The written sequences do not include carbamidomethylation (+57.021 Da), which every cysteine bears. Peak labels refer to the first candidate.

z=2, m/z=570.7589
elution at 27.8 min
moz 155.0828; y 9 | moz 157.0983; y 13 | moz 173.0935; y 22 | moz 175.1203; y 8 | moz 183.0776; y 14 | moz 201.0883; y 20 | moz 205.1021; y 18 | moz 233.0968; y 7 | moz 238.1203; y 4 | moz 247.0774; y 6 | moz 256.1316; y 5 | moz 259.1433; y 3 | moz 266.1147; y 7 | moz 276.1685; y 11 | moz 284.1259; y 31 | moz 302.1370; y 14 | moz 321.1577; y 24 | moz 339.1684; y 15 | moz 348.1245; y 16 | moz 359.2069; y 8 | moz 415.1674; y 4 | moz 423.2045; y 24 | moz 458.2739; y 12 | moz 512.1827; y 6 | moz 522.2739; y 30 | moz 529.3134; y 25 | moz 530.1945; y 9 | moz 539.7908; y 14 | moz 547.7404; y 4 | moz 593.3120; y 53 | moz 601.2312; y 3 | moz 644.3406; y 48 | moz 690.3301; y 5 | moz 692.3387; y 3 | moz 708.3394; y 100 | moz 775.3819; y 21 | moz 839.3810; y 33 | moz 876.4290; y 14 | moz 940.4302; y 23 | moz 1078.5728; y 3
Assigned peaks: 175.1203 is y1, 276.1685 is y2, 423.2045 is y3, 522.2739 is y4, 593.3120 is y5, 708.3394 is y6, 839.3810 is y7, 940.4302 is y8, 201.0883 is b2, 302.1370 is b3, 259.1433 is y2-NH3, 359.2069 is y3-CH4SO, 458.2739 is y4-CH4SO, 529.3134 is y5-CH4SO, 644.3406 is y6-CH4SO, 690.3301 is y6-H2O, 775.3819 is y7-CH4SO, 876.4290 is y8-CH4SO, 183.0776 is b2-H2O, 284.1259 is b3-H2O, 415.1674 is b4-H2O, 530.1945 is b5-H2O, 601.2312 is b6-H2O, 173.0935 is a2, 205.1021 is internal-TM-CO, 233.0968 is internal-TM, 247.0774 is internal-MD, 348.1245 is internal-TMD
Rank 1: EATMDAVM[Oxidation]TR
Conf.: 99%
Chemical formula: C44H77N13O18S2 | Calculated mass: 1139.4951 Da | Precursor mass error: +7.1 ppm | Explained intensity: 84% | Bond coverage: 8 of 9 | Observed mass: 1139.503 Da | Order not shown by the fragments: E1-A2

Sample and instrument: The origin of the sample is Homo sapiens. Digestion was done with trypsin. Spectra were acquired by HCD fragmentation.